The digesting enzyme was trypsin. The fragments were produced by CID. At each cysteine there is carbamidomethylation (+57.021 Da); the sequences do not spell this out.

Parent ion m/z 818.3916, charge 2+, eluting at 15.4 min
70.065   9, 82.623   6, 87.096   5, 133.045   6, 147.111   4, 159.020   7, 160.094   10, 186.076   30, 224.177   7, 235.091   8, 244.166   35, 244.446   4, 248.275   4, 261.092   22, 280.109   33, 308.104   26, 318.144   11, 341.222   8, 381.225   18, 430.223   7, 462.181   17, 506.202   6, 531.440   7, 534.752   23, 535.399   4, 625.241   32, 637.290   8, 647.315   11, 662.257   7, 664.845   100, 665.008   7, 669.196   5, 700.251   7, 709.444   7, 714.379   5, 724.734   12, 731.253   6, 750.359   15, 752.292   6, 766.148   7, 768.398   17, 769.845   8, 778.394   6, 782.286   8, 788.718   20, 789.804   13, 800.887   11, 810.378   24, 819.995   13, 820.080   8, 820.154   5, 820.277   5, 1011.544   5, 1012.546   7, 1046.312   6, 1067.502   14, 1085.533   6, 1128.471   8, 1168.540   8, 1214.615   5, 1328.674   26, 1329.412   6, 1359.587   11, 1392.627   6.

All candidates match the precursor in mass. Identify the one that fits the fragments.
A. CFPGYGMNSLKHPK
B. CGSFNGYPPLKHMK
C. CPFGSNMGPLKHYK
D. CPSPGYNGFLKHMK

The answer is CFPGYGMNSLKHPK, option A.

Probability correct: 99%
Assignments:
y1: 147.111
y2: 244.166
y3: 381.225
y6: 709.444
y9: 1011.544
y12: 1328.674
y12 2+: 664.845
b2: 308.104
b4: 462.181
b5: 625.241
b12: 1392.627
y11-NH3: 1214.615
a1: 133.045
a2: 280.109
internal-PGY: 318.144
Imm-P: 70.065